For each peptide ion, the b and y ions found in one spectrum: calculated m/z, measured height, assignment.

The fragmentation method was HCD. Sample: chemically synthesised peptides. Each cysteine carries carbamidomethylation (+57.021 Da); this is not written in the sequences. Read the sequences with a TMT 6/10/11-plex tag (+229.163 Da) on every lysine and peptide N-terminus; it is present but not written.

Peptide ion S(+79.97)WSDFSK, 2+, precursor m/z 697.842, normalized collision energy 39
376.276 / 0.58 [y1]
397.169 / 0.27 [b1]
463.308 / 0.50 [y2]
610.376 / 1.00 [y3]
725.403 / 0.23 [y4]
785.307 / 0.05 [b4]
812.435 / 0.40 [y5]
998.514 / 0.18 [y6]

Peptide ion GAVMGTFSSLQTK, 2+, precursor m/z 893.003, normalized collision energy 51
287.192 / 0.67 [b1]
358.229 / 1.00 [b2]
376.276 / 0.12 [y1]
457.297 / 0.49 [b3]
477.323 / 0.07 [y2]
588.338 / 0.21 [b4]
605.382 / 0.02 [y3]
645.359 / 0.17 [b5]
746.407 / 0.08 [b6]
893.475 / 0.02 [b7]
980.507 / 0.02 [b8]

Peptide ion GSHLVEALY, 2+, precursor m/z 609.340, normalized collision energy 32
182.081 / 0.03 [y1]
295.165 / 0.05 [y2]
312.687 / 0.39 [b4++]
362.221 / 0.28 [b5++]
374.224 / 0.01 [b2]
426.742 / 1.00 [b6++]
462.261 / 0.91 [b7++]
511.283 / 0.34 [b3]
518.803 / 0.03 [b8++]
624.367 / 0.24 [b4]
723.435 / 0.10 [b5]
852.478 / 0.10 [b6]
923.515 / 0.08 [b7]
1036.599 / 0.01 [b8]

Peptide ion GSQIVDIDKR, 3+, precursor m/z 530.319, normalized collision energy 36
175.119 / 0.22 [y1]
266.692 / 1.00 [y2++]
287.192 / 0.02 [b1]
324.206 / 0.03 [y3++]
374.224 / 0.01 [b2]
380.748 / 0.35 [y4++]
438.261 / 0.02 [y5++]
487.795 / 0.01 [y6++]
502.282 / 0.13 [b3]
532.377 / 0.04 [y2]
615.366 / 0.10 [b4]
651.883 / 0.02 [y9++]
707.919 / 0.04 [b9++]
714.435 / 0.04 [b5]
829.462 / 0.21 [b6]
875.515 / 0.02 [y5]
974.583 / 0.01 [y6]
1057.573 / 0.09 [b8]

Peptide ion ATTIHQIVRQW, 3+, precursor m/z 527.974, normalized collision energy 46
205.097 / 0.03 [y1]
301.207 / 0.26 [b1]
333.156 / 0.03 [y2]
377.226 / 0.05 [b5++]
402.255 / 0.56 [b2]
441.256 / 0.09 [b6++]
489.257 / 0.05 [y3]
503.303 / 1.00 [b3]
616.387 / 0.39 [b4]
625.383 / 0.04 [b9++]
701.409 / 0.16 [y5]
753.446 / 0.05 [b5]
829.468 / 0.18 [y6]
966.527 / 0.05 [y7]

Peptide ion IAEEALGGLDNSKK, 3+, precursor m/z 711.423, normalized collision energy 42
343.254 / 1.00 [b1]
367.270 / 0.08 [y2++]
376.276 / 0.65 [y1]
410.786 / 0.19 [y3++]
414.291 / 0.51 [b2]
467.808 / 0.81 [y4++]
525.321 / 0.10 [y5++]
543.334 / 0.49 [b3]
581.863 / 0.05 [y6++]
610.374 / 0.08 [y7++]
638.885 / 0.19 [y8++]
672.377 / 0.63 [b4]
695.427 / 0.11 [y9++]
730.945 / 0.12 [y10++]
733.534 / 0.06 [y2]
743.414 / 0.54 [b5]
795.467 / 0.06 [y11++]
820.566 / 0.07 [y3]
856.498 / 0.18 [b6]
859.988 / 0.04 [y12++]
878.996 / 0.03 [b13++]
895.507 / 0.12 [y13++]
913.519 / 0.09 [b7]
934.609 / 0.12 [y4]
970.541 / 0.13 [b8]
1049.635 / 0.07 [y5]
1083.625 / 0.03 [b9]
1162.720 / 0.02 [y6]
1198.652 / 0.08 [b10]
1219.741 / 0.04 [y7]
1276.763 / 0.12 [y8]
1312.695 / 0.01 [b11]
1389.847 / 0.04 [y9]
1399.727 / 0.01 [b12]

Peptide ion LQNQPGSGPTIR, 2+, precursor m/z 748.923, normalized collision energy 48
175.119 / 1.00 [y1]
288.203 / 0.14 [y2]
343.254 / 0.84 [b1]
389.251 / 0.02 [y3]
471.313 / 0.67 [b2]
486.303 / 0.12 [y4]
543.325 / 0.13 [y5]
585.356 / 0.48 [b3]
630.357 / 0.04 [y6]
687.378 / 0.06 [y7]
713.414 / 0.33 [b4]
784.431 / 0.25 [y8]
867.489 / 0.04 [b6]
912.490 / 0.02 [y9]
954.521 / 0.04 [b7]
1011.542 / 0.04 [b8]
1026.533 / 0.02 [y10]

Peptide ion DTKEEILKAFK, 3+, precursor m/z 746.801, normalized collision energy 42
345.197 / 0.31 [b1]
376.276 / 1.00 [y1]
446.245 / 0.07 [b2]
466.776 / 0.08 [b4++]
476.323 / 0.09 [y4++]
523.344 / 0.30 [y2]
531.298 / 0.18 [b5++]
532.865 / 0.06 [y5++]
587.840 / 0.07 [b6++]
589.407 / 0.04 [y6++]
594.381 / 0.33 [y3]
644.382 / 0.04 [b7++]
803.503 / 0.06 [b3]
823.011 / 0.11 [b8++]
858.529 / 0.04 [b9++]
932.063 / 0.03 [b10++]
932.545 / 0.12 [b4]
947.603 / 0.05 [y10++]
951.639 / 0.08 [y4]
1061.588 / 0.22 [b5]
1064.723 / 0.06 [y5]
1174.672 / 0.12 [b6]
1287.756 / 0.07 [b7]

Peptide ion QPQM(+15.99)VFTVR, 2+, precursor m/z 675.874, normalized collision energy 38
175.119 / 0.39 [y1]
274.187 / 0.07 [y2]
358.229 / 1.00 [b1]
375.235 / 0.03 [y3]
455.282 / 0.02 [b2]
497.263 / 0.01 [y8++]
522.303 / 0.04 [y4]
583.340 / 0.09 [b3]
621.372 / 0.05 [y5]
730.376 / 0.04 [b4]
829.444 / 0.03 [b5]
976.512 / 0.01 [b6]
993.519 / 0.05 [y8]

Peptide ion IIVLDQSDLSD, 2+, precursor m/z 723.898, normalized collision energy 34
134.045 / 0.05 [y1]
221.077 / 0.33 [y2]
334.161 / 0.05 [y3]
343.254 / 0.14 [b1]
456.338 / 0.35 [b2]
555.407 / 1.00 [b3]
668.491 / 0.83 [b4]
783.518 / 0.58 [b5]
911.576 / 0.19 [b6]
998.608 / 0.11 [b7]
1113.635 / 0.71 [b8]
1226.719 / 0.05 [b9]